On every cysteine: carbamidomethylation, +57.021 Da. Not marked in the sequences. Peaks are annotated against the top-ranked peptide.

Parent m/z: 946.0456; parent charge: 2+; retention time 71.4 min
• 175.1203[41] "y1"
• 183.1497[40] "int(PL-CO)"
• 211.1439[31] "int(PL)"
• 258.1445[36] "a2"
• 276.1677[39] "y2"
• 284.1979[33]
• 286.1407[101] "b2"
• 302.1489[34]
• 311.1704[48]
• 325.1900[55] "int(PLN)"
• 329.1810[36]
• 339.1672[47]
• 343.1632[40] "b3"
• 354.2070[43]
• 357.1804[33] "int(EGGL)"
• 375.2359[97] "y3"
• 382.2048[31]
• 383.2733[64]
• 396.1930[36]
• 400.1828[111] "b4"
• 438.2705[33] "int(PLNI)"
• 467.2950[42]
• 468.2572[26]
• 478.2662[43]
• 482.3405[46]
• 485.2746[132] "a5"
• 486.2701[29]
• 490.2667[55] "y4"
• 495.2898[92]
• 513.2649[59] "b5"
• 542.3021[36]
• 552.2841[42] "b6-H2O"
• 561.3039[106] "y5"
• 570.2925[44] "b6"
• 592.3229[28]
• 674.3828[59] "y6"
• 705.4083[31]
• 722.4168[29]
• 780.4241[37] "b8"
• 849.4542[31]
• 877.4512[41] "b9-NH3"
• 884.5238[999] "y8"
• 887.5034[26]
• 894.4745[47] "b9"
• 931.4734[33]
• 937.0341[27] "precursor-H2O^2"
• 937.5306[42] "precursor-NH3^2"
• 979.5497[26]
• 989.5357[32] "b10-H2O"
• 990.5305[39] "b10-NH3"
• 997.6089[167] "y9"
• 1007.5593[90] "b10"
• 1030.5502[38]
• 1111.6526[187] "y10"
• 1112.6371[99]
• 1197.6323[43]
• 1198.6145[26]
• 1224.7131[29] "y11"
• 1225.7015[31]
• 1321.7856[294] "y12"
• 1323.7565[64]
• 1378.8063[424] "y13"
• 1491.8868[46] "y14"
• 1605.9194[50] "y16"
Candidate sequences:
#1 K(+27.99)EGGLGPLNIPLLADVTR (80%)
#2 (+27.99)-KEGGLGPLNIPLLADVTR (10%)
The fragments leave the site open.
Protein match: Peroxiredoxin-2 (PRDX2, P32119)
Species: Homo sapiens
Measured neutral mass: 1890.077 Da

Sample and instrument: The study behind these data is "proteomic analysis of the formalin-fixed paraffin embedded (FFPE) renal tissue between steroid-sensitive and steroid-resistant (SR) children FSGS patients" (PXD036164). The sample originates from Homo sapiens. Experimental condition: material: kidney biopsy, formalin-fixed paraffin-embedded; clinical group: focal segmental glomerulosclerosis (children). Proteins were digested with trypsin. Spectra were recorded on Q Exactive HF using HCD fragmentation.